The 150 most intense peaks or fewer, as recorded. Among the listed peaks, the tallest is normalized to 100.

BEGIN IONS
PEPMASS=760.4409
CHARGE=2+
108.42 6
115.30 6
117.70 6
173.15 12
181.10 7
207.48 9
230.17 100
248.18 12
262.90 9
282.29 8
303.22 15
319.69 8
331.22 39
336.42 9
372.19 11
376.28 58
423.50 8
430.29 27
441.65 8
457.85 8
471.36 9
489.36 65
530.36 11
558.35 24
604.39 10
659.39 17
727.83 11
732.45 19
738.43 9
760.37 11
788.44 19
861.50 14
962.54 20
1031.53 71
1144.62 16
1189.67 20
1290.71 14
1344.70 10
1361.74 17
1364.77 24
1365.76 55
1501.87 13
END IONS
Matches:
  (+229.16)-TVQTEQDLK(+229.16) (firm, 99%)
Modified residues: a TMT 6/10/11-plex tag on the N-terminus and a TMT 6/10/11-plex tag on K9
Calculated mass: 1518.8659 Da
Intensity explained: 64%
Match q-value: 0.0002
Precursor neutral mass: 1518.867 Da
Order taken from the database: none
Interpreted peaks: 376.28 = y1, 489.36 = y2, 604.39 = y3, 732.45 = y4, 861.50 = y5, 962.54 = y6, 1189.67 = y8, 331.22 = b1, 430.29 = b2, 558.35 = b3, 659.39 = b4, 788.44 = b5, 1031.53 = b7, 1144.62 = b8, 303.22 = a1, 530.36 = a3, 230.17 = whole tag

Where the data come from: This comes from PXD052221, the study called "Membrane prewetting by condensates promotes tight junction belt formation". Species sampled: Canis lupus familiaris. Sample conditions: strain: MDCK-II. Digestion enzyme: trypsin. Measurements were performed with Orbitrap Fusion Lumos as the instrument.